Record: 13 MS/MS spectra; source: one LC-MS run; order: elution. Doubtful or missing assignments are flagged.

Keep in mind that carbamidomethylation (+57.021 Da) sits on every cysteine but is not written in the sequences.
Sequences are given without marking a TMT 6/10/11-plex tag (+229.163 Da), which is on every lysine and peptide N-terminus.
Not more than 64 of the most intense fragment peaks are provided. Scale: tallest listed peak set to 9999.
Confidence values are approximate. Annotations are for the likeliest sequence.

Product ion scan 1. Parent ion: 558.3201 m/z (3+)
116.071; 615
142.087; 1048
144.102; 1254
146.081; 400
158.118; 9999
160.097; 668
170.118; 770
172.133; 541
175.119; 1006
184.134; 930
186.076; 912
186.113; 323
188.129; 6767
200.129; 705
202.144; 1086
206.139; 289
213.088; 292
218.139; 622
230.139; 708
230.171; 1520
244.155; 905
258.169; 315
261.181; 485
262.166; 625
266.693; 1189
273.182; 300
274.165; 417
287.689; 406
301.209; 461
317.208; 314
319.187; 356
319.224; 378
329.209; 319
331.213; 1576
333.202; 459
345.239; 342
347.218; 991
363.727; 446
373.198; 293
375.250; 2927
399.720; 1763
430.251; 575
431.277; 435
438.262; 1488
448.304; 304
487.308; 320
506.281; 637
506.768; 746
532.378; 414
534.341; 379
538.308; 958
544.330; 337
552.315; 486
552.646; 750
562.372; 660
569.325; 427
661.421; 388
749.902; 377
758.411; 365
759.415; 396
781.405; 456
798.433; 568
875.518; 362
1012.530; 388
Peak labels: 175.12 = y1, 230.17 = cleaved tag, 266.69 = y2^2, 301.21 = b1, 331.21 = y3^2, 333.20 = b4-H2O^2, 399.72 = b5^2, 430.25 = b2, 438.26 = y5^2, 506.77 = b7^2, 532.38 = y2, 552.32 = parent-H2O^3, 552.65 = parent-NH3^3, 569.33 = b3-NH3, 661.42 = y3, 759.42 = y4-NH3, 781.41 = b5-NH3, 798.43 = b5, 875.52 = y5, 1012.53 = b7
Peptide call: AERPDVDEKR - firm, 99%
PTMs: only the fixed ones; Precursor error: +4.5 ppm; Protein: Cytoplasmic dynein 1 heavy chain 1 (Dync1h1, Q9JHU4); Species: Mus musculus; Precursor neutral mass: 1671.938 Da

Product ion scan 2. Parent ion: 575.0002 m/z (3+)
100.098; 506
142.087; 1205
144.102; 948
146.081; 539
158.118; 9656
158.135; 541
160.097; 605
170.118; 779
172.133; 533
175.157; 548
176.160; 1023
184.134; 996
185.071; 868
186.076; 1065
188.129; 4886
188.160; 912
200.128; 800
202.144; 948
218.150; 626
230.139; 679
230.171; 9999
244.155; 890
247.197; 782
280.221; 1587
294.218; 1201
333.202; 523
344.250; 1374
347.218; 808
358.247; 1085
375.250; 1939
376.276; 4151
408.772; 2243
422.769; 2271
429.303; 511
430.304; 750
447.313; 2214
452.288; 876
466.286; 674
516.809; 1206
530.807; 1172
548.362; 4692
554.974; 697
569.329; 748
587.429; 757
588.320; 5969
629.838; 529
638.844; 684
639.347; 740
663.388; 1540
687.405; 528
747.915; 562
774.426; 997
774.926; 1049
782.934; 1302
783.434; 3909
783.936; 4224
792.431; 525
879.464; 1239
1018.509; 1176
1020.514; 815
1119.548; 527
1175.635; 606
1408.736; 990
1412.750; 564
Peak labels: 230.17 = cleaved tag, 294.22 = b1^2, 358.25 = b2^2, 376.28 = y1, 422.77 = b3^2, 429.30 = y2-H2O, 447.31 = y2, 466.29 = b4^2, 530.81 = b5^2, 548.36 = y3, 569.33 = parent-NH3^3, 587.43 = b1, 588.32 = b6^2, 629.84 = b7-H2O^2, 638.84 = b7^2, 639.35 = b7^2 iso1, 663.39 = y4, 774.43 = y5-H2O, 792.43 = y5, 879.46 = y6, 1119.55 = y8-NH3, 1175.64 = b6
Peptide call: KQESEDTAK - firm, 99%
PTMs: only the fixed ones; Precursor error: +1.1 ppm; Protein: Tyrosine-protein phosphatase non-receptor type 6 (Ptpn6, P29351); Species: Mus musculus; Precursor neutral mass: 1721.979 Da

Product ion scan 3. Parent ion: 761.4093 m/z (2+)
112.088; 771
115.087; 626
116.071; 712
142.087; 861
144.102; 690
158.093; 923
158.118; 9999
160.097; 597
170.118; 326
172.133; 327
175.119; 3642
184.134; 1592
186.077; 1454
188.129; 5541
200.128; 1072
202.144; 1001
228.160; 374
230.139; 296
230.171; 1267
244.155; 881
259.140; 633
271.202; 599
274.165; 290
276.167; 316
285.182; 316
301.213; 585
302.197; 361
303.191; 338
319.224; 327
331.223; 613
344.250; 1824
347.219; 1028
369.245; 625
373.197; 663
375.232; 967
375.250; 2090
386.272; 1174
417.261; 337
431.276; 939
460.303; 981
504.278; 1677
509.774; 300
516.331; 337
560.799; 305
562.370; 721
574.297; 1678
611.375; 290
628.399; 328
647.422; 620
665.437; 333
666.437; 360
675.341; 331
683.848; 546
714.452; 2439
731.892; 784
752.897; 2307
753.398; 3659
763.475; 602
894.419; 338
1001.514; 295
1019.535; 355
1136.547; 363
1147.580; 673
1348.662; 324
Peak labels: 112.09 = imm. R-NH3, 158.09 = y1-NH3, 175.12 = y1, 230.17 = cleaved tag, 259.14 = y2-NH3, 276.17 = y2, 375.23 = y3, 386.27 = b1, 504.28 = y4, 509.77 = b7^2, 574.30 = b8^2, 611.38 = b3-NH3, 628.40 = b3, 752.90 = parent-NH3^2, 753.40 = parent-NH3^2 iso1, 894.42 = y8, 1001.51 = b7-NH3, 1136.55 = y10, 1147.58 = b8
Peptide call: RLESSSEEVTR - firm, 99%
PTMs: only the fixed ones; Precursor error: +2.8 ppm; Precursor neutral mass: 1520.804 Da

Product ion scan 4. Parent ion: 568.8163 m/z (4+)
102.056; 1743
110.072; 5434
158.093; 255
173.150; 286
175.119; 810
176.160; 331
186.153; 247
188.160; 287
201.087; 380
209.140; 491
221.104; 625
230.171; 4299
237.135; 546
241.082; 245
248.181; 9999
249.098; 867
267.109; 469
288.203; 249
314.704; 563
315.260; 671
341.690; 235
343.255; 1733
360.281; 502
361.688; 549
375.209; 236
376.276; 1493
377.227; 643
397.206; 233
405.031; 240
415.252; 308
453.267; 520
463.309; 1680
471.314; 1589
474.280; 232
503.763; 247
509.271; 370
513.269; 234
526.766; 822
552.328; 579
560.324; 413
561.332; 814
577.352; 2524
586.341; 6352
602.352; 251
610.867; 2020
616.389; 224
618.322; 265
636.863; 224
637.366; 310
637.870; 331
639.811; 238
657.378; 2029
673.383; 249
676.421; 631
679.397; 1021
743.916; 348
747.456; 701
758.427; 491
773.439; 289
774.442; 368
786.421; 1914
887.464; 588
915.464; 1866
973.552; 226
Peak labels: -
Peptide call: none found
Precursor neutral mass: 2271.236 Da

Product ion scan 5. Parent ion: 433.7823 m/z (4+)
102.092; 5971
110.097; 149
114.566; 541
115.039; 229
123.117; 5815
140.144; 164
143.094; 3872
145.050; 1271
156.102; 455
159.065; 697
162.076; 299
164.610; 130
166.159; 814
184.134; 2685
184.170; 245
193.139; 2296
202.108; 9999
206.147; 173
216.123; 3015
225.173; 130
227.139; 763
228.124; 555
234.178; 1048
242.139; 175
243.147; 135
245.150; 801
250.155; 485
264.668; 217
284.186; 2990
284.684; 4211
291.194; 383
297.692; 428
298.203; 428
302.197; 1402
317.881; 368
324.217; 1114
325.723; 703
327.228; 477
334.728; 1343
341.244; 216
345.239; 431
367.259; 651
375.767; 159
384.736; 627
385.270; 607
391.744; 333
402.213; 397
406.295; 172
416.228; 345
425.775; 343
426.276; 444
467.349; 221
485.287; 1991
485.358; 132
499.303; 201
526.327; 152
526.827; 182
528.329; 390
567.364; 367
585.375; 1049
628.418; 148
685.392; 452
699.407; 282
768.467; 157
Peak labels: -
Peptide call: none found
Precursor neutral mass: 1731.100 Da

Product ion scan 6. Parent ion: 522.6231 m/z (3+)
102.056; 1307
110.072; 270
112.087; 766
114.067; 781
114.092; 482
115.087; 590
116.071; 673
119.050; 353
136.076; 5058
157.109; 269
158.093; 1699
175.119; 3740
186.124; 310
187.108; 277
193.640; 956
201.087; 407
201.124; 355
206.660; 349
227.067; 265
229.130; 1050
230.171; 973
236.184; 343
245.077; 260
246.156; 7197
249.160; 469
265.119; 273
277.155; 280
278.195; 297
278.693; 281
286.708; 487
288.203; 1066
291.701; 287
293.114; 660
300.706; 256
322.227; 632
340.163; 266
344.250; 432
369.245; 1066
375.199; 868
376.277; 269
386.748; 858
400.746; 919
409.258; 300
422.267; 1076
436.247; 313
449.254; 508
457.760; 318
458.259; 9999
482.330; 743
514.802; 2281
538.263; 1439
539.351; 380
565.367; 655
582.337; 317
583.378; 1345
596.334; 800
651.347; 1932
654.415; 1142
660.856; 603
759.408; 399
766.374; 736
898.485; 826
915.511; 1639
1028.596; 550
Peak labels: 102.06 = imm. E, 112.09 = imm. R-NH3, 136.08 = imm. Y, 157.11 = y1-H2O, 158.09 = y1-NH3, 175.12 = y1, 193.64 = b1^2, 201.09 = int(AE), 227.07 = int(ED-H2O), 229.13 = y2-NH3, 230.17 = cleaved tag, 245.08 = int(ED), 246.16 = y2, 249.16 = int(LY-CO), 265.12 = int(YE-CO), 277.16 = int(LY), 291.70 = b3-H2O^2, 293.11 = int(YE), 300.71 = b3^2, 375.20 = y3, 400.75 = b5^2, 449.25 = b6-H2O^2, 458.26 = b6^2, 482.33 = b2-NH3, 514.80 = b7^2, 538.26 = y4, 583.38 = b3-NH3, 596.33 = b8^2, 651.35 = y5, 654.42 = b4-NH3, 660.86 = b9^2, 766.37 = y6, 898.49 = b6-NH3, 915.51 = b6, 1028.60 = b7
Peptide call: RLTAEDLYEAR - firm, 99%
PTMs: only the fixed ones; Precursor error: +4.0 ppm; Protein: Plectin (Plec, Q9QXS1); Species: Mus musculus; Precursor neutral mass: 1564.847 Da

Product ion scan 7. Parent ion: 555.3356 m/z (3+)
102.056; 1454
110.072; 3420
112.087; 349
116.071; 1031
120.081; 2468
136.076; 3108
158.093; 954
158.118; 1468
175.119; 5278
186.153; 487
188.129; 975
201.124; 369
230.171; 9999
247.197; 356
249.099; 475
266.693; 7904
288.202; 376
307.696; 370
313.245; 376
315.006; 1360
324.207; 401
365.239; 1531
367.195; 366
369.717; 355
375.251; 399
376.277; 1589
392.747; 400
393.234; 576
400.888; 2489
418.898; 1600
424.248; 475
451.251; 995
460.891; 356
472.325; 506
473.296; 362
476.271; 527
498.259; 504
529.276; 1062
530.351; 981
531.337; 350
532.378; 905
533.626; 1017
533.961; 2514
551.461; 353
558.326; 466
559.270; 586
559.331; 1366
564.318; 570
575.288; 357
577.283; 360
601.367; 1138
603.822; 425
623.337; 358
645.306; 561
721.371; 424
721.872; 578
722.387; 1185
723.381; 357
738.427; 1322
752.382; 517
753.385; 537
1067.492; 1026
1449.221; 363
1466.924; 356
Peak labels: -
Peptide call: unidentified
Precursor neutral mass: 1662.985 Da

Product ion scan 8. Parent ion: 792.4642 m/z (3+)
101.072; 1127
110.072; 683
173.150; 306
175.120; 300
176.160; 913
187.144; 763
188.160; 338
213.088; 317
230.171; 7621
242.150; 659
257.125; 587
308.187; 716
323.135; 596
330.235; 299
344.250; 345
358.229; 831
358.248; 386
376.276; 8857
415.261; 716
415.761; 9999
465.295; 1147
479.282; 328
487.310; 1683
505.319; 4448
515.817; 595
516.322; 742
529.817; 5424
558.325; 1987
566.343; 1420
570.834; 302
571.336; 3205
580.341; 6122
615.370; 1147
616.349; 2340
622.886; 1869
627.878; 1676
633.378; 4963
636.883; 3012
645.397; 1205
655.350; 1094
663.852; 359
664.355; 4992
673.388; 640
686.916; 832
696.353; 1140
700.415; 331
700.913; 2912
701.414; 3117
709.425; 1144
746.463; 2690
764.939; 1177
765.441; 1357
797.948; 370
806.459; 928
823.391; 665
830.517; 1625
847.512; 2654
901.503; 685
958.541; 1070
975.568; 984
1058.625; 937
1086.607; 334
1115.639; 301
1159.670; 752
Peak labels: 101.07 = imm. Q, 230.17 = cleaved tag, 242.15 = int(LQ), 257.13 = int(QQ), 308.19 = y3-H2O^2, 330.24 = a1, 358.23 = b1, 358.25 = b2^2, 376.28 = y1, 415.76 = b3^2, 465.30 = b4^2, 479.28 = y6-H2O^2, 487.31 = y2-H2O, 505.32 = y2, 529.82 = b5^2, 571.34 = b6-H2O^2, 580.34 = b6^2, 615.37 = y3-H2O, 616.35 = y3-NH3, 627.88 = b7-H2O^2, 633.38 = y3, 636.88 = b7^2, 673.39 = y13^3, 700.91 = b8^2, 701.41 = b8^2 iso1, 746.46 = y4, 764.94 = b9^2, 765.44 = b9^2 iso1, 806.46 = b10-H2O^2, 830.52 = b3, 847.51 = y5, 958.54 = y6-NH3, 975.57 = y6, 1058.63 = b5, 1086.61 = y7-NH3, 1159.67 = b6
Peptide call: QKDVETLQQTIQEK - firm, 99%
PTMs: only the fixed ones; Precursor error: +1.3 ppm; Protein: Golgb1 protein (Golgb1, B2RWW2); Species: Mus musculus; Precursor neutral mass: 2374.371 Da

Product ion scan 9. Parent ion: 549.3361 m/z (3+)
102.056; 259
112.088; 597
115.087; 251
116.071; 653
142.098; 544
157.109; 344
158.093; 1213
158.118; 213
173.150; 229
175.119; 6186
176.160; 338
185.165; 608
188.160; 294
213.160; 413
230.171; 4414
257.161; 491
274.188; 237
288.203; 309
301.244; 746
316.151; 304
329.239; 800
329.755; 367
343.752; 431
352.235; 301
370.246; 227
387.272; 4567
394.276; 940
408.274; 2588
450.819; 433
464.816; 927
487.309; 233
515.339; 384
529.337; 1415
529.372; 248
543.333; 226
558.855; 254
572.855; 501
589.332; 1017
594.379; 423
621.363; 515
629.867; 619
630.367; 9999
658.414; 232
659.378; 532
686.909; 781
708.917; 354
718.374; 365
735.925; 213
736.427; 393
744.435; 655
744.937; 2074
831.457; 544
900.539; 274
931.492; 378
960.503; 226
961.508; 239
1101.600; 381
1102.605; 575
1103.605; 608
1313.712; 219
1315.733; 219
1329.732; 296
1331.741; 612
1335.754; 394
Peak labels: 102.06 = imm. E, 112.09 = imm. R-NH3, 157.11 = y1-H2O, 158.09 = y1-NH3, 175.12 = y1, 185.17 = int(LV-CO), 213.16 = int(LV), 230.17 = cleaved tag, 257.16 = y2-NH3, 274.19 = y2, 301.24 = a1, 316.15 = int(SDL), 329.24 = b1, 343.75 = b2^2, 370.25 = y3-NH3, 387.27 = y3, 408.27 = b3^2, 464.82 = b4^2, 487.31 = int(KE), 529.34 = b5^2, 543.33 = parent-H2O^3, 572.86 = b6^2, 589.33 = y5, 621.36 = b7-H2O^2, 630.37 = b7^2, 659.38 = y9^2, 686.91 = b8^2, 718.37 = y6, 831.46 = y7, 960.50 = y8, 961.51 = y8 iso1
Peptide call: VKELESDLVR - firm, 99%
PTMs: only the fixed ones; Precursor error: +2.9 ppm; Protein: Golgin subfamily A member 4 (Golga4, Q91VW5); Species: Mus musculus; Precursor neutral mass: 1644.986 Da

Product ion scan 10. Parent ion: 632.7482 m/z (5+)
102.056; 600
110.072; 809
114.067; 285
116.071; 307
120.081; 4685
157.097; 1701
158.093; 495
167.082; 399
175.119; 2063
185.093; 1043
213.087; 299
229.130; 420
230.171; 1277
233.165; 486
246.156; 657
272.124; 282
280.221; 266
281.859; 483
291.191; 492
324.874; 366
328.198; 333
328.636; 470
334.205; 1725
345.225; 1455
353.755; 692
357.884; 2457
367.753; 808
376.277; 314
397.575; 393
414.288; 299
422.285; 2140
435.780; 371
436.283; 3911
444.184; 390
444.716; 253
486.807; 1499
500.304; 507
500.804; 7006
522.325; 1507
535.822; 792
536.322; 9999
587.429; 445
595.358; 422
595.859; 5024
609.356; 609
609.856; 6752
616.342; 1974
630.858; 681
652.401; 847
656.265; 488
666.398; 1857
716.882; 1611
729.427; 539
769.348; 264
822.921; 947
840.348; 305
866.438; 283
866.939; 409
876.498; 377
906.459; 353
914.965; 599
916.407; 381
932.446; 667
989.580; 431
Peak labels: 102.06 = imm. E, 110.07 = imm. H, 120.08 = imm. F, 157.10 = int(GV), 158.09 = y1-NH3, 167.08 = int(PS-H2O), 175.12 = y1, 185.09 = int(PS), 213.09 = int(PD), 229.13 = y2-NH3, 230.17 = cleaved tag, 246.16 = y2, 272.12 = int(DGV), 291.19 = b3^3, 328.20 = y3-NH3, 334.21 = b4^3, 345.23 = y3, 357.88 = b5^3, 367.75 = b2^2, 436.28 = b3^2, 444.18 = int(DGDR), 500.80 = b4^2, 536.32 = b5^2, 587.43 = b1, 609.86 = b6^2, 616.34 = y6, 630.86 = y11^2, 656.27 = int(PDGDRD), 666.40 = b7^2, 716.88 = y13^2, 729.43 = y7, 822.92 = y15^2, 866.44 = y16^2, 866.94 = y16^2 iso1, 876.50 = y8, 906.46 = y17-NH3^2, 914.97 = y17^2, 989.58 = y9
Peptide call: KFHEAFIPSPDGDRDIFIDGVVAR - firm, 99%
PTMs: only the fixed ones; Precursor error: +4.0 ppm; Protein: DIS3-like exonuclease 2 (Dis3l2, Q8CI75); Species: Mus musculus; Precursor neutral mass: 3158.705 Da

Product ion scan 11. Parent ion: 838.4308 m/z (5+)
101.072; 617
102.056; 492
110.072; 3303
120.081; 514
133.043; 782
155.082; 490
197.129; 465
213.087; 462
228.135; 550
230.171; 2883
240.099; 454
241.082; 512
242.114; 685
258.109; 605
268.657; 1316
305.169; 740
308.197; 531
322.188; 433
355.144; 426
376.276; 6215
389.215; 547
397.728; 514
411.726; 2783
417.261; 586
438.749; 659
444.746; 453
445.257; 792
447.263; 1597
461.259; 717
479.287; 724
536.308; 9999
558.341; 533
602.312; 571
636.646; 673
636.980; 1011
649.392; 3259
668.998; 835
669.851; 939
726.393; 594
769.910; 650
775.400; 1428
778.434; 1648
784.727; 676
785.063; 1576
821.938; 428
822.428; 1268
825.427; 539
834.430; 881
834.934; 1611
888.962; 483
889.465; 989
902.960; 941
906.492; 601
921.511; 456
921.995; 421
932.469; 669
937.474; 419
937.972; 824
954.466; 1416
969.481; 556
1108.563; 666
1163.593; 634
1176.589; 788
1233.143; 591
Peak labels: -
Peptide call: none found
Precursor neutral mass: 4187.118 Da

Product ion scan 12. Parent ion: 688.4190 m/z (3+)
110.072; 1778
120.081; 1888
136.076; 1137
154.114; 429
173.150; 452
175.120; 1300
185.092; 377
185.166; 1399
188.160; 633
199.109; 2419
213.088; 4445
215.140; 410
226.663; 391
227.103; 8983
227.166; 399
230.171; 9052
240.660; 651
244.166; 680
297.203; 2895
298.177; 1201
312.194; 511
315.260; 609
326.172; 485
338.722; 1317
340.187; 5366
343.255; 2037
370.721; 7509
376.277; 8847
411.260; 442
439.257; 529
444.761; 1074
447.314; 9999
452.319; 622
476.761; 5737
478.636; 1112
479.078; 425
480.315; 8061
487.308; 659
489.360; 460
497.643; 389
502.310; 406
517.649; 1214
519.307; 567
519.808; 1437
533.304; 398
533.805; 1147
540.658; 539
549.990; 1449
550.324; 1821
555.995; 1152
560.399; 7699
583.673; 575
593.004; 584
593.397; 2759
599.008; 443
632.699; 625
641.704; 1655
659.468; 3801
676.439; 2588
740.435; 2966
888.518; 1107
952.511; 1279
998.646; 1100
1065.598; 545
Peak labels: 110.07 = imm. H, 185.09 = int(PD-CO), 199.11 = int(PE-CO), 213.09 = int(PD), 227.10 = int(PE), 230.17 = cleaved tag, 240.66 = b2^2, 297.20 = b3^2, 315.26 = a1, 326.17 = int(PDI), 340.19 = int(IPE), 343.26 = b1, 370.72 = b4^2, 376.28 = y1, 439.26 = int(PEIV), 447.31 = y2, 452.32 = a2, 476.76 = b6^2, 480.32 = b2, 533.30 = b7^2, 560.40 = y3, 593.40 = b3, 659.47 = y4, 676.44 = b4-CH4SO, 740.44 = b4, 888.52 = b6-CH4SO, 952.51 = b6, 998.65 = y7, 1065.60 = b7
Peptide call: IHIM[Oxidation]PDIPEIVLAK - firm, 99%
PTMs: oxidation on M4; Precursor error: +4.1 ppm; Protein: Nebulin (Neb, A0A571BF58); Species: Mus musculus; Precursor neutral mass: 2062.235 Da

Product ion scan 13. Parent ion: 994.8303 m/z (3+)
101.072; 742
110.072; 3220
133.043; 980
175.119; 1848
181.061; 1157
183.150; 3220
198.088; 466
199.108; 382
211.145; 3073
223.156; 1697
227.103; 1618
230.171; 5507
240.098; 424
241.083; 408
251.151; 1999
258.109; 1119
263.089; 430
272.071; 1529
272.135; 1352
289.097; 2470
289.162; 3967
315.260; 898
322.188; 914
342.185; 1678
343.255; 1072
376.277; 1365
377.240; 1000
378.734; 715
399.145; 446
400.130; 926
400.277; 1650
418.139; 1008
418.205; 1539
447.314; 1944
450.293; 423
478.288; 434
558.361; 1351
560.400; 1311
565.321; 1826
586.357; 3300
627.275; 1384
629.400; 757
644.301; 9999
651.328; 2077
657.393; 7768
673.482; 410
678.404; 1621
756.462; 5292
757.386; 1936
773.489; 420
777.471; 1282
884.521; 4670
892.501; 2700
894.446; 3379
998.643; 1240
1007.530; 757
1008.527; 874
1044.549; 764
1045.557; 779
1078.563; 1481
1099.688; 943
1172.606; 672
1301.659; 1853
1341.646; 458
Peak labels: 101.07 = imm. Q, 110.07 = imm. H, 133.04 = imm. C(cam), 175.12 = y1, 183.15 = int(PL-CO), 199.11 = int(EP-CO), 211.15 = int(PL), 223.16 = int(LH-CO), 227.10 = int(EP), 230.17 = cleaved tag, 240.10 = int(QE-H2O), 251.15 = int(LH), 258.11 = int(QE), 263.09 = int(MM), 272.14 = y2-NH3, 289.10 = int(QC), 289.16 = y2, 315.26 = a1, 322.19 = int(ALH), 342.19 = int(PLM), 343.26 = b1, 400.13 = int(CQE-H2O), 400.28 = b2, 418.14 = int(CQE), 418.21 = y3, 558.36 = a3, 586.36 = b3, 627.28 = y5-NH3, 629.40 = a4, 644.30 = y5, 657.39 = b4, 756.46 = b5, 757.39 = y6, 884.52 = b6, 894.45 = y7, 1007.53 = y8, 1008.53 = y8 iso1, 1044.55 = b7, 1045.56 = b7 iso1, 1078.56 = y9, 1172.61 = b8, 1301.66 = b9
Peptide call: LGWAVQCQEPLMMMALHIPEENR - firm, 99%
PTMs: only the fixed ones; Precursor error: +3.5 ppm; Protein: Ryanodine receptor 1 (Ryr1, E9PZQ0); Species: Mus musculus; Precursor neutral mass: 2981.469 Da

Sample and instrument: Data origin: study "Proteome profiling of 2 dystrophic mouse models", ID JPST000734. Taxon: Mus musculus. Recorded for this sample: strain: C57BL/6 background; material: tibialis anterior muscle; health: mixed: healthy and Duchenne muscular dystrophy models; time: 80 weeks of age; multiplexed genotypes: wild type, mdx, mdx52 (3 mice each); fraction: IEF fraction 66. The proteins had been digested by trypsin. Instrument and fragmentation method: Q Exactive, HCD.